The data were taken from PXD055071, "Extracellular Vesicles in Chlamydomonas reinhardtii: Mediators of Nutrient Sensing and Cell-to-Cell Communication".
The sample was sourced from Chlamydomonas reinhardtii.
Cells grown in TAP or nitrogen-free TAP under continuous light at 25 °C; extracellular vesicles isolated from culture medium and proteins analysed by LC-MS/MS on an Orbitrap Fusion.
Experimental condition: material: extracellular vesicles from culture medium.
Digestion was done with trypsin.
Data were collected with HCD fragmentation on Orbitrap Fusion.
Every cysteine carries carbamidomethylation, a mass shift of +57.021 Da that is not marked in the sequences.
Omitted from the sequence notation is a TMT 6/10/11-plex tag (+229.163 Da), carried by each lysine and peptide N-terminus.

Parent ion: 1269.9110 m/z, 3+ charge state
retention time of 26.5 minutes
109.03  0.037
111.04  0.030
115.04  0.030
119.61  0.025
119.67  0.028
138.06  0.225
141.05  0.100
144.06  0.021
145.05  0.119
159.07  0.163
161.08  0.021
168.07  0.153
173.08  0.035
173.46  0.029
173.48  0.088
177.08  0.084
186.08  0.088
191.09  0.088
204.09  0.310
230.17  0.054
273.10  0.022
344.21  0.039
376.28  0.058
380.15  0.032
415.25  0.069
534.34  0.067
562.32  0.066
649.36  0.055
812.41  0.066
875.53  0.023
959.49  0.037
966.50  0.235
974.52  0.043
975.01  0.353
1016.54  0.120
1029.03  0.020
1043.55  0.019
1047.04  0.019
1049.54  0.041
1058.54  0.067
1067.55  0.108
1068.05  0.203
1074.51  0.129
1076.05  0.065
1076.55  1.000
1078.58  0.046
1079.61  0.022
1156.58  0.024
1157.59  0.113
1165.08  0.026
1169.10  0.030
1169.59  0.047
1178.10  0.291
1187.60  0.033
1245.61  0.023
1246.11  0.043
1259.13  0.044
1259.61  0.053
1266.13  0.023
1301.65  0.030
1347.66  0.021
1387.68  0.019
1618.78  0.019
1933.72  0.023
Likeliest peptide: NAFSYFDLNNGTK, glycosylated (about 1858 Da of glycan, composition uncertain), taking the precursor as the M+1 isotope peak
Estimated confidence: probable, 90%
Alternative assignments: none in contention
Measured neutral mass: 3806.711 Da
Peak annotations:
109.03  0.037 none
111.04  0.030 none
115.04  0.030 none
119.61  0.025 none
119.67  0.028 none
138.06  0.225 HexNAc fragment oxonium
141.05  0.100 none
144.06  0.021 HexNAc fragment oxonium
145.05  0.119 none
159.07  0.163 none
161.08  0.021 none
168.07  0.153 HexNAc-2H2O oxonium
173.08  0.035 none
173.46  0.029 none
173.48  0.088 none
177.08  0.084 none
186.08  0.088 HexNAc-H2O oxonium
191.09  0.088 none
204.09  0.310 HexNAc oxonium
230.17  0.054 tag ion
273.10  0.022 none
344.21  0.039 b1
376.28  0.058 y1
380.15  0.032 none
415.25  0.069 b2
534.34  0.067 y3
562.32  0.066 b3
649.36  0.055 b4
812.41  0.066 b5
875.53  0.023 y6
959.49  0.037 b6
966.50  0.235 none
974.52  0.043 none
975.01  0.353 Y0++
1016.54  0.120 none
1029.03  0.020 none
1043.55  0.019 none
1047.04  0.019 none
1049.54  0.041 none
1058.54  0.067 none
1067.55  0.108 none
1068.05  0.203 none
1074.51  0.129 b7
1076.05  0.065 none
1076.55  1.000 Y1++
1078.58  0.046 none
1079.61  0.022 none
1156.58  0.024 none
1157.59  0.113 none
1165.08  0.026 none
1169.10  0.030 none
1169.59  0.047 b8-H2O
1178.10  0.291 Y2++
1187.60  0.033 b8
1245.61  0.023 none
1246.11  0.043 none
1259.13  0.044 Y3++
1259.61  0.053 none
1266.13  0.023 none
1301.65  0.030 b9
1347.66  0.021 none
1387.68  0.019 y10
1618.78  0.019 none
1933.72  0.023 none